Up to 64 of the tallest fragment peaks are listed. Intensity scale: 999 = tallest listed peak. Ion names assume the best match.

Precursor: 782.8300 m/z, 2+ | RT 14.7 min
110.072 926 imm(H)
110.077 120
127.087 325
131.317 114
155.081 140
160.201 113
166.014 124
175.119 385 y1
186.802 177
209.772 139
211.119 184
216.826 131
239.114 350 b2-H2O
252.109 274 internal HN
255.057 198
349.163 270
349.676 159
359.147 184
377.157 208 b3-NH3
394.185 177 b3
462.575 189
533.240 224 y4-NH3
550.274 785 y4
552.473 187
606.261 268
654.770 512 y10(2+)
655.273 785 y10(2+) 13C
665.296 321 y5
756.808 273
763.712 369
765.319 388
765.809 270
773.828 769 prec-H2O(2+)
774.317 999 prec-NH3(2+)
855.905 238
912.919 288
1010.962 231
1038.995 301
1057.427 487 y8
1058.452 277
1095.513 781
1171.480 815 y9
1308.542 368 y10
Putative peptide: QQHNNYDDNFNR [99%]
Modifications: none; Error: +0.2 ppm; Share of listed intensity explained: 57%; Bond coverage: 6 of 11; Neutral mass: 1563.645 Da; Order taken from the database: N5-D7, N9-N11

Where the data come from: The peptides result from digestion with trypsin. Spectra were acquired by HCD fragmentation.